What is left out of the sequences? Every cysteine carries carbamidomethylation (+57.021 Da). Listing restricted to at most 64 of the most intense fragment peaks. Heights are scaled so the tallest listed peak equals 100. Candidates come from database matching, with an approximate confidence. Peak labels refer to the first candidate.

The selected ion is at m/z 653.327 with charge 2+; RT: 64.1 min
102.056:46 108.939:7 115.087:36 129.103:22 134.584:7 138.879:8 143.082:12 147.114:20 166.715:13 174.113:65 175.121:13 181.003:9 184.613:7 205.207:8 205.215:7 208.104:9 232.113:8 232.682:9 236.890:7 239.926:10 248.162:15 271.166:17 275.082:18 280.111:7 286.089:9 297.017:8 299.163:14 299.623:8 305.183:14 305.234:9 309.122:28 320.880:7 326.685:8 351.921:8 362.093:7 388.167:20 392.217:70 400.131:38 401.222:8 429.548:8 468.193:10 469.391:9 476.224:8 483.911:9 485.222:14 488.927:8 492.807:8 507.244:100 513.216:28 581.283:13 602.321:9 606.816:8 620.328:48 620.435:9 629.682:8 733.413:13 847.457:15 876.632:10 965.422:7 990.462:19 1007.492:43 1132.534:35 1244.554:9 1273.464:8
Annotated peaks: 129.103 (y1-18); 147.114 (y1); 248.162 (y2); 305.183 (y3); 388.167 (int(CNL)); 392.217 (y4); 507.244 (y5); 602.321 (y6-18); 620.328 (y6); 733.413 (y7); 847.457 (y8); 990.462 (y9-17); 1007.492 (y9)
Sequence: (+43.01)-RVCNLIDSGTK (fairly confident)
Modified residues: carbamylation on the N-terminus
Formula: C52H92N18O19S
Intensity explained: 37%
Cleavages seen: 9 of 10
Organism: Homo sapiens
Precursor neutral mass: 1304.639 Da

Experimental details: The biological source of the sample is Homo sapiens. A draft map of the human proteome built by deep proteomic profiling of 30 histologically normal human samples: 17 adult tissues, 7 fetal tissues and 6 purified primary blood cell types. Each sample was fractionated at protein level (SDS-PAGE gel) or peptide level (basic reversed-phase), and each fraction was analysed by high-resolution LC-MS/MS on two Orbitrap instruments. The sample: clinical group: histologically normal; time: adult; material: liver; extract: basic reversed-phase peptide fractionation; method: basic reversed-phase fractionation, LTQ Orbitrap Velos; fraction: 04. MS2 fragmentation method: HCD.